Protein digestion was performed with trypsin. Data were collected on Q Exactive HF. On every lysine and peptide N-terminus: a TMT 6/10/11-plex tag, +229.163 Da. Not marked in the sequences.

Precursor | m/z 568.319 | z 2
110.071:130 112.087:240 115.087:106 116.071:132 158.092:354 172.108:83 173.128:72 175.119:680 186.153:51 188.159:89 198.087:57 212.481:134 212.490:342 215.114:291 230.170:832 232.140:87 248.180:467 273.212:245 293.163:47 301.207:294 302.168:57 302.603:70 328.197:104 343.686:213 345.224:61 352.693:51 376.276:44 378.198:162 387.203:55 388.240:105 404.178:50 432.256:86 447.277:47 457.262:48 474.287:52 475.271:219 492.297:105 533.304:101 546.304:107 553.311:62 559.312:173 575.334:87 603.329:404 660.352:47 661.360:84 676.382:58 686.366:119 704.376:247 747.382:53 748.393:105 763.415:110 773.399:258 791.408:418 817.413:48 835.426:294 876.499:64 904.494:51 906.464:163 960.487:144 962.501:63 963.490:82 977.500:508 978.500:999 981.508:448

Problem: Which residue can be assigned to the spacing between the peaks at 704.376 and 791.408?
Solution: The gap comes to 87.032. The residue that fits is serine (S), residue mass 87.032.

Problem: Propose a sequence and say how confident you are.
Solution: ASSQTSLGR
Estimated confidence: 90%

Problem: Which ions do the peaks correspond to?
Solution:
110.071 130 none
112.087 240 immonium R-NH3
115.087 106 none
116.071 132 none
158.092 354 y(1)-NH3
172.108 83 none
173.128 72 none
175.119 680 y(1)
186.153 51 none
188.159 89 none
198.087 57 none
212.481 134 none
212.490 342 none
215.114 291 y(2)-NH3
230.170 832 tag ion
232.140 87 y(2)
248.180 467 none
273.212 245 a(1)
293.163 47 none
301.207 294 b(1)
302.168 57 none
302.603 70 none
328.197 104 y(3)-NH3
343.686 213 none
345.224 61 y(3)
352.693 51 none
376.276 44 none
378.198 162 none
387.203 55 none
388.240 105 b(2)
404.178 50 int SSQT
432.256 86 y(4)
447.277 47 a(3)
457.262 48 b(3)-H2O
474.287 52 none
475.271 219 b(3)
492.297 105 none
533.304 101 y(5)
546.304 107 none
553.311 62 none
559.312 173 parent-H2O 2+
575.334 87 a(4)
603.329 404 b(4)
660.352 47 none
661.360 84 y(6)
676.382 58 a(5)
686.366 119 b(5)-H2O
704.376 247 b(5)
747.382 53 none
748.393 105 y(7)
763.415 110 a(6)
773.399 258 b(6)-H2O
791.408 418 b(6)
817.413 48 y(8)-H2O
835.426 294 y(8)
876.499 64 a(7)
904.494 51 b(7)
906.464 163 none
960.487 144 none
962.501 63 none
963.490 82 none
977.500 508 none
978.500 999 none
981.508 448 none

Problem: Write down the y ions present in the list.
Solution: y1, y2, y3, y4, y5, y6, y7 and y8.

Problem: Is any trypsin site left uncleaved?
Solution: None present.

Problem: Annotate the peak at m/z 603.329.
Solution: The ion b(4) gives the peak at m/z 603.329; it corresponds to the first 4 residues (ASSQ), charge 1+.